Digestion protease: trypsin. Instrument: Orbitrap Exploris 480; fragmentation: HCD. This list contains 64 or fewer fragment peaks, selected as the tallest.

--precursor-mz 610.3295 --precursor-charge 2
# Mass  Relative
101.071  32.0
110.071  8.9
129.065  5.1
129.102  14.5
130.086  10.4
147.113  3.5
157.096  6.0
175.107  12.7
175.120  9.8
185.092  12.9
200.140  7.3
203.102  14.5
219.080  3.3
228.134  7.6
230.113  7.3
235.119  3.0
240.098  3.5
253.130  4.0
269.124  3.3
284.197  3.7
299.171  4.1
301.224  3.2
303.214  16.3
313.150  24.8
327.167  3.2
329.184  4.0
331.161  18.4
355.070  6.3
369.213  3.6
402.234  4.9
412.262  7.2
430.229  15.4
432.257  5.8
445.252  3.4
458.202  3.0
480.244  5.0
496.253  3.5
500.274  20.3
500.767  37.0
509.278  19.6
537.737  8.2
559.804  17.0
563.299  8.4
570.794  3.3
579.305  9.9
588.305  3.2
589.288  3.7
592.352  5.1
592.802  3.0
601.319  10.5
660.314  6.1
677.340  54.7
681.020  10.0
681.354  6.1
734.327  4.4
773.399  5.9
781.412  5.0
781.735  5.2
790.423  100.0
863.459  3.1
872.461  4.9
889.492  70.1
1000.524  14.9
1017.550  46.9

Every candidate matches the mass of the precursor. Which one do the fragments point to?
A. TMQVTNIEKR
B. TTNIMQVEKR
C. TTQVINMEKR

Pick C, TTQVINMEKR. Matching the b and y ions to the spectrum gives 4 for A, 9 for B and 14 for C.

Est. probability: 99%
Identified fragments: 101.071 is imm. Q | 175.107 is a2 | 175.120 is y1 | 185.092 is b2-H2O | 200.140 is int(QV-CO) | 203.102 is b2 | 228.134 is int(QV) | 230.113 is int(TQ) | 303.214 is y2 | 313.150 is b3-H2O | 329.184 is int(TQV) | 331.161 is b3 | 402.234 is a4 | 430.229 is b4 | 432.257 is y3 | 445.252 is y7^2 | 500.274 is y8-H2O^2 | 500.767 is y8-NH3^2 | 509.278 is y8^2 | 559.804 is y9^2 | 563.299 is y4 | 601.319 is precursor-H2O^2 | 660.314 is y5-NH3 | 677.340 is y5 | 773.399 is y6-NH3 | 790.423 is y6 | 872.461 is y7-NH3 | 889.492 is y7 | 1000.524 is y8-NH3 | 1017.550 is y8